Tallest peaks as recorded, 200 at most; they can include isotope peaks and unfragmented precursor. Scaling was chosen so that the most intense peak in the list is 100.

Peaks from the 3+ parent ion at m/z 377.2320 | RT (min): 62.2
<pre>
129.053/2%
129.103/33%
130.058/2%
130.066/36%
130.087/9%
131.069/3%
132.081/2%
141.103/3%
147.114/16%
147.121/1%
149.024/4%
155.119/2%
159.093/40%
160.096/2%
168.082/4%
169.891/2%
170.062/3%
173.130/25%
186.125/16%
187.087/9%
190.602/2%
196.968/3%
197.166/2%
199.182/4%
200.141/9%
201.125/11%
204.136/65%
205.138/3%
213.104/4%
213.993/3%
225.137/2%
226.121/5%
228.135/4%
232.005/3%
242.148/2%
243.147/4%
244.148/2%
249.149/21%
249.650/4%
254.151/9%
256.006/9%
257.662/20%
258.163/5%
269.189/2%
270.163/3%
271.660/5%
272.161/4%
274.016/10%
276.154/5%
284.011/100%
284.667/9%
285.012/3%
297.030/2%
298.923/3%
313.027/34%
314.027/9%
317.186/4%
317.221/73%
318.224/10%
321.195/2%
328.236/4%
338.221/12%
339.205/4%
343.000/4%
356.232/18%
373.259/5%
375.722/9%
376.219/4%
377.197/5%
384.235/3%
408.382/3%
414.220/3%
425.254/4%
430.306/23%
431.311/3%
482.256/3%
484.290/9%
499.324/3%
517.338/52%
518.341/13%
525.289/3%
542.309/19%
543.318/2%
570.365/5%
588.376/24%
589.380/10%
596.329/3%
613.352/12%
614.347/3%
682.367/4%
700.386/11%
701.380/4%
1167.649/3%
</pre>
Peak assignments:
147.114: y1 +K
204.136: y2 +G
317.221: y3 +L
430.306: y4 +L
517.338: y5 +S
588.376: y6 +A
243.147: b2 +KN
356.232: b3 +I
542.309: b4 +W
271.660: b4^2
613.352: b5 +A
700.386: b6 +S
129.103: y1-H2O
130.087: y1-NH3
186.125: y2-H2O
499.324: y5-H2O
570.365: y6-H2O
225.137: b2-H2O
226.121: b2-NH3
338.221: b3-H2O
339.205: b3-NH3
525.289: b4-NH3
596.329: b5-NH3
682.367: b6-H2O
328.236: a3
173.130: internal-SL-CO
200.141: internal-NI-CO
201.125: internal-SL
228.135: internal-NI
254.151: internal-ASL-H2O
272.161: internal-ASL
414.220: internal-NIW
159.093: immonium W
160.096: immonium W isotope
205.138: y2 isotope
318.224: y3 isotope
431.311: y4 isotope
518.341: y5 isotope
589.380: y6 isotope
Best hit: KNIWASLLGK, very strong, 99%
Modifications: none
Calculated mass: 1128.6655 Da
Mass error: +7.6 ppm
Matched intensity: 59%
Bond coverage: 8 of 9
Protein match: Zinc finger protein 556 (ZNF556, Q9HAH1)
Organism: Homo sapiens
Neutral mass: 1128.674 Da
Order not shown by the fragments: K1-N2

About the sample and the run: Sample source (organism): Homo sapiens. Digestion protease: trypsin. Fragmentation method: HCD.